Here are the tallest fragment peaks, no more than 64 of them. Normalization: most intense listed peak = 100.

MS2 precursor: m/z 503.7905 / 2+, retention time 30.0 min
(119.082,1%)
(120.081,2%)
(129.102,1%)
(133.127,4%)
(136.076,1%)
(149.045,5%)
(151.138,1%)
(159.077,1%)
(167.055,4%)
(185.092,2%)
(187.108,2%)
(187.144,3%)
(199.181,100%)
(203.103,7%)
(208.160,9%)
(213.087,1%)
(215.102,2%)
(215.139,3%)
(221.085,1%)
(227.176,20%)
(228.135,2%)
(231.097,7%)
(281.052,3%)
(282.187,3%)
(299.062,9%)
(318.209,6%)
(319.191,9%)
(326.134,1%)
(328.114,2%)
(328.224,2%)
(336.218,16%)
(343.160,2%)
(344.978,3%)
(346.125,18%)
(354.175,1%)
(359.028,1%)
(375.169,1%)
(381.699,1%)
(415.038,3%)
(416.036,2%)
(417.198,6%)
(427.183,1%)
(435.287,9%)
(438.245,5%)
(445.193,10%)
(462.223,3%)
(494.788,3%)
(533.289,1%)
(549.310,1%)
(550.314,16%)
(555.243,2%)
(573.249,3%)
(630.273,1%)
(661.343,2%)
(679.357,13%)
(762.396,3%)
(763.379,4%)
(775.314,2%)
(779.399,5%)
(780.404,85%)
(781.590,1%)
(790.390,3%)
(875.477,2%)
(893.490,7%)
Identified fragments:
151.138  y1 +K[+4.0251]
208.160  y2 +G
336.218  y3 +Q
435.287  y4 +V
550.314  y5 +D
679.357  y6 +E
780.404  y7 +T
893.490  y8 +I
227.176  b2 +LI
328.224  b3 +T
133.127  y1-H2O
318.209  y3-H2O
319.191  y3-NH3
533.289  y5-NH3
661.343  y6-H2O
762.396  y7-H2O
763.379  y7-NH3
381.699  y7-H2O^2
875.477  y8-H2O
438.245  y8-H2O^2
199.181  a2
494.788  precursor-H2O^2
187.108  DV-CO internal
187.144  IT-CO internal
203.103  TE-CO internal
213.087  TE-H2O internal
215.102  DV internal
215.139  IT internal
228.135  VQ internal
231.097  TE internal
328.114  TED-H2O internal
343.160  DVQ internal
346.125  TED internal
445.193  TEDV internal
Possible peptides:
* LITEDVQGK[+4.0251] (very high)
Mass error: +2.0 ppm; Matched intensity: 84%; Protein's organism: Homo sapiens; Order not shown by the fragments: none

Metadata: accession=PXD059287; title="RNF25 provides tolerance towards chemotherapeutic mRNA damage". Taxonomy: Homo sapiens. Conditions of this sample: strain: HAP1; material: cells; dose: 5 µM; time: 4 hours; extract: diGly (ubiquitin remnant) peptide enrichment. The proteins underwent trypsin digestion. Mass spectrometer: Q Exactive Plus. Fragmentation method: HCD.